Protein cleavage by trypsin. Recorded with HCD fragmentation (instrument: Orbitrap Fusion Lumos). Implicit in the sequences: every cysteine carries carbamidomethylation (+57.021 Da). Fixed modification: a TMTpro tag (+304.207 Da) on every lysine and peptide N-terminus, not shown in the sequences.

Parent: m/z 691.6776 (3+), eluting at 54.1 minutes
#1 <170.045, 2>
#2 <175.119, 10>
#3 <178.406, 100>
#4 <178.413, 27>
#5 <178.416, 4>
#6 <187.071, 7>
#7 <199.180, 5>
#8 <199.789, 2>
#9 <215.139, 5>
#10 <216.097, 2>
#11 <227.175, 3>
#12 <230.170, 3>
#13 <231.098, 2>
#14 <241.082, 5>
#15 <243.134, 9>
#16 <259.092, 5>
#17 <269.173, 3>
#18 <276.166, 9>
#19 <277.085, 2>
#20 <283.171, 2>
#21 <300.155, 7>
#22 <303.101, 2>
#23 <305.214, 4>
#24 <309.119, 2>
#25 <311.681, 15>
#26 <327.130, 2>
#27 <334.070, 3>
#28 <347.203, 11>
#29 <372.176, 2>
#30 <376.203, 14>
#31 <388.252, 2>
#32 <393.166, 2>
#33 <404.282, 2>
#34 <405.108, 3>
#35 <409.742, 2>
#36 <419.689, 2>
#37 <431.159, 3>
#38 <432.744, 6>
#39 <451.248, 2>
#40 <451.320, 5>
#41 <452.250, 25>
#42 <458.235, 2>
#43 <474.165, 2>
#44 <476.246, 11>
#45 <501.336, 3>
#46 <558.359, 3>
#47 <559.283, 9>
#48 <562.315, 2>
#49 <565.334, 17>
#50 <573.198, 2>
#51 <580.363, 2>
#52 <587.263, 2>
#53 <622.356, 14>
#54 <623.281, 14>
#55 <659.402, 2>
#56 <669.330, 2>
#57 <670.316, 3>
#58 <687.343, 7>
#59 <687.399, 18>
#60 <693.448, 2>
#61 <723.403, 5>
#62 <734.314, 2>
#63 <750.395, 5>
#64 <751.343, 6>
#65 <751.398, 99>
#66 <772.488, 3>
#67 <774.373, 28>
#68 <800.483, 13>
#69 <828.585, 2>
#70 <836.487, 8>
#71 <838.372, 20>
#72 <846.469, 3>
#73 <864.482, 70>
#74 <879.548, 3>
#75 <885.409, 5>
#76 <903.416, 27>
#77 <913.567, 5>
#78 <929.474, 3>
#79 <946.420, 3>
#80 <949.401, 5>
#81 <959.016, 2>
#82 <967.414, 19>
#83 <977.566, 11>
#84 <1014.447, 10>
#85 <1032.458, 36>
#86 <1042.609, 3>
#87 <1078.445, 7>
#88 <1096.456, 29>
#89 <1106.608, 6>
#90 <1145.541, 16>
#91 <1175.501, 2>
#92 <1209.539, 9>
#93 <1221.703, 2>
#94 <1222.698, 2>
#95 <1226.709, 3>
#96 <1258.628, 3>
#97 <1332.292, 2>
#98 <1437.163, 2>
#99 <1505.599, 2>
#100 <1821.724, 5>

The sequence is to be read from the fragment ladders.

Precursor m/z = 691.6776, charge = 3+, neutral mass = 2072.011 Da.

The y ions, taken from the C-terminus, build up from water plus a proton (19.018):
y1 175.119: +156.101 = R
y2 276.166: +101.047 = T
y3 347.203: +71.037 = A
y4 476.246: +129.043 = E
y5 623.281: +147.035 = M(+15.99)
y6 751.343: +128.062 = Q
y7 838.372: +87.029 = S
y8 967.414: +129.042 = E
y9 1096.456: +129.042 = E
y10 1209.539: +113.083 = L/I
Last y -> MH+ (whole peptide): 863.48 = a gap that this step does not resolve

From the N-terminus, the b series, with one proton (1.007) as its origin:
b1 452.250: +451.243 = M(+15.99) with the terminal +304.21
b2 565.334: +113.084 = L/I
b3 622.356: +57.022 = G
b4 751.398: +129.042 = E
b5 864.482: +113.084 = L/I
b6 977.566: +113.084 = L/I
b7 1106.608: +129.042 = E

We match the spectrum to M[+15.9949]LGELLEESQM[+15.9949]EATR, calculated mass 2072.009 Da. These steps cannot tell L from I.

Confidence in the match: high
Fragment assignments: 175.119 = y1 +R, 276.166 = y2 +T, 347.203 = y3 +A, 476.246 = y4 +E, 623.281 = y5 +M[+15.9949], 751.343 = y6 +Q, 838.372 = y7 +S, 419.689 = y7++, 967.414 = y8 +E, 1096.456 = y9 +E, 1209.539 = y10 +L, 452.250 = b1 +M[+15.9949], 565.334 = b2 +L, 622.356 = b3 +G, 751.398 = b4 +E, 864.482 = b5 +L, 977.566 = b6 +L, 1106.608 = b7 +E, 458.235 = y4-H2O, 559.283 = y5-CH4SO, 687.343 = y6-CH4SO, 734.314 = y6-NH3, 774.373 = y7-CH4SO, 903.416 = y8-CH4SO, 949.401 = y8-H2O, 1032.458 = y9-CH4SO, 1078.445 = y9-H2O, 1145.541 = y10-CH4SO, 1258.628 = y11-CH4SO, 501.336 = b2-CH4SO, 558.359 = b3-CH4SO, 687.399 = b4-CH4SO, 800.483 = b5-CH4SO, 846.469 = b5-H2O, 913.567 = b6-CH4SO, 1042.609 = b7-CH4SO, 723.403 = a4, 836.487 = a5, 187.071 = internal GE, 199.180 = internal LL-CO, 215.139 = internal EL-CO, 216.097 = internal SQ, 227.175 = internal LL, 231.098 = internal EE-CO, 241.082 = internal EE-H2O, 243.134 = internal EL, 259.092 = internal EE, 277.085 = internal M[+15.9949]E, 300.155 = internal LGE, 372.176 = internal LEE, 305.214 = tag ion